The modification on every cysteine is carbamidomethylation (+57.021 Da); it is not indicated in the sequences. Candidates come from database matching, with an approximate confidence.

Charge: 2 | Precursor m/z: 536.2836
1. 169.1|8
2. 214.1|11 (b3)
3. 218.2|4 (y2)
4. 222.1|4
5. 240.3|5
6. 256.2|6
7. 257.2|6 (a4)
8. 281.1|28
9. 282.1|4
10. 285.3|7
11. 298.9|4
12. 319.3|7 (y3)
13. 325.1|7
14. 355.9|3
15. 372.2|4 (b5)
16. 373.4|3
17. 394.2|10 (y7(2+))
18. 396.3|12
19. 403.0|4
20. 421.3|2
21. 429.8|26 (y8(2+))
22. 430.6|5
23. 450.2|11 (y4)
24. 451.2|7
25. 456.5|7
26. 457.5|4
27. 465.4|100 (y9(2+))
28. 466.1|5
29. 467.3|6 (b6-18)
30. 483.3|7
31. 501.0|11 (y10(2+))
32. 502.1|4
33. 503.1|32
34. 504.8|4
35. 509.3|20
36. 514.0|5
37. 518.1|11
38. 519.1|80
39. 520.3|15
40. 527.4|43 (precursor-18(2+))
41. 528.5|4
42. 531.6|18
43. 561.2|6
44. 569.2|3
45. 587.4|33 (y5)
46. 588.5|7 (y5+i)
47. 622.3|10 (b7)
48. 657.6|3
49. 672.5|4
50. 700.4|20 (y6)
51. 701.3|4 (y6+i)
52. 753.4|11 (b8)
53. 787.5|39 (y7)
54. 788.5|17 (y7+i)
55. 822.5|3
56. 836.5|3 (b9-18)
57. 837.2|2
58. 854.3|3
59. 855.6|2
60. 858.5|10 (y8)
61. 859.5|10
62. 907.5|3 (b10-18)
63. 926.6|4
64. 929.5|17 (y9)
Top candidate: AAAASIHMTAK - confident
Mods: none
Elemental formula: C45H78N14O14S
Backbone bonds with an ion: 9 of 10
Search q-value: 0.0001
Protein match: Permease (B2M23_17650, A0A0U3FW37)
Residues the ladder does not order: A10-K11

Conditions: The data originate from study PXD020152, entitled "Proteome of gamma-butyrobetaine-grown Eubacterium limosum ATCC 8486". Sample organism: Eubacterium limosum. Sample conditions: strain: ATCC 8486; genome: CP019962.1; material: cells; treatment: gamma-butyrobetaine as growth substrate; dose: 50 mM; medium: defined anaerobic low salt medium. Protein digestion was performed with trypsin. What were the spectra measured on? Orbitrap Fusion. Fragment masses are of low resolution, good to about 0.5 m/z.